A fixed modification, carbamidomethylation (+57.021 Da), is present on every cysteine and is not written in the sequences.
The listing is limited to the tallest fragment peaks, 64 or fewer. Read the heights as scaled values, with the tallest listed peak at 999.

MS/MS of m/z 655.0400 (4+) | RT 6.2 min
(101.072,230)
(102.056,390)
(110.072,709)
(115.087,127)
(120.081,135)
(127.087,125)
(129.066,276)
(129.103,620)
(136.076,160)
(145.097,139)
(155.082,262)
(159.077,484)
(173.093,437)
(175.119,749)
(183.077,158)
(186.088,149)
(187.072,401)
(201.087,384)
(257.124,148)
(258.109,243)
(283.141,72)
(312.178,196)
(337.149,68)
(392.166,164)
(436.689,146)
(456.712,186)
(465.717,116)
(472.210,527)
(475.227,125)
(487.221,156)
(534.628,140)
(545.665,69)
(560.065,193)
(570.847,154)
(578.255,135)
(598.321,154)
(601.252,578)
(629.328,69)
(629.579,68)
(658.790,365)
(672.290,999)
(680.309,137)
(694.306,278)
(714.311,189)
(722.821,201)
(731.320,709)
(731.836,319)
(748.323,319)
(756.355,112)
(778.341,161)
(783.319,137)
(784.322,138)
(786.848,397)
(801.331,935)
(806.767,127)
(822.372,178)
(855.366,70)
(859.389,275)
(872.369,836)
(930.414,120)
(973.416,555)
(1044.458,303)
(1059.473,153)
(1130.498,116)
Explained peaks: y1 at 175.119, y2 at 312.178, y3 at 472.210, y4 at 601.252, y4^3+ at 201.087, y5 at 672.290, y6 at 801.331, y7 at 872.369, y7^2+ at 436.689, y8 at 973.416, y9 at 1044.458, b2 at 187.072, b5 at 487.221, b8 at 859.389, b9^2+ at 465.717, b10 at 1059.473, b11 at 1130.498, b13^2+ at 658.790, b14^2+ at 694.306, b15^2+ at 722.821, b16^2+ at 786.848, b17^2+ at 822.372, y6-H2O at 783.319, y6-H2O^2+ at 392.166, b9-H2O^2+ at 456.712, b15-NH3^2+ at 714.311, b16-NH3^2+ at 778.341, a2 at 159.077, internal-AG at 129.066, internal-AT-CO at 145.097, internal-AT-H2O at 155.082, internal-AT at 173.093, internal-GQ at 186.088, internal-AGQ at 257.124, internal-EAG at 258.109, imm Q at 101.072, imm E at 102.056, imm H at 110.072, y6-H2O isotope at 784.322
Candidates:
1) DAGSRDEKAEAGEAGQATAEAECHR at M+1 | high, 90%
Calculated monoisotopic mass: 2615.1266 Da
Backbone bonds with an ion: 18 of 24
Source protein: Probable bifunctional dTTP/UTP pyrophosphatase/methyltransferase protein (ASMTL, O95671)
Location: 252-276
Taxon: Homo sapiens
Neutral mass: 2616.131 Da (M+1 peak)

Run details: Organism(s): Homo sapiens. The sample: material: primary fibroblasts; treatment: interleukin 1-beta; extract: cytoplasmic fraction; method: Q Exactive, data-dependent, label-free. The peptides come from proteins digested with trypsin. Dissociation method: HCD.